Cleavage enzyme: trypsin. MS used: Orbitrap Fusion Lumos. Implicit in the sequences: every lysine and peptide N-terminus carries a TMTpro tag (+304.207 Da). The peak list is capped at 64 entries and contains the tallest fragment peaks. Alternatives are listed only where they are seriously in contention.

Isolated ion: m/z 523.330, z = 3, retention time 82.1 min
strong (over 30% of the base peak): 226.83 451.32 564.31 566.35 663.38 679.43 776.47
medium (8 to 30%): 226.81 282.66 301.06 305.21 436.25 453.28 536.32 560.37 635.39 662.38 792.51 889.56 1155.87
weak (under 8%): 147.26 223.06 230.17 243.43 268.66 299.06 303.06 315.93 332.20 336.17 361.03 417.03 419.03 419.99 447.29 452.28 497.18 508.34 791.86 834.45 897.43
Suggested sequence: MQVILLDK
Confidence: near certain
Next best: nothing close
Modified residues: only the fixed ones; Molecular formula: C59[13C]14H128N12[15N]4O18S; Intensity explained: 62%; Bonds covered: 7 of 7; Observed mass: 1566.968 Da
Peak identities:
305.21 → intact tag
436.25 → b1
451.32 → y1
536.32 → a2
564.31 → b2
566.35 → y2
635.39 → a3
663.38 → b3
679.43 → y3
776.47 → b4
792.51 → y4
889.56 → b5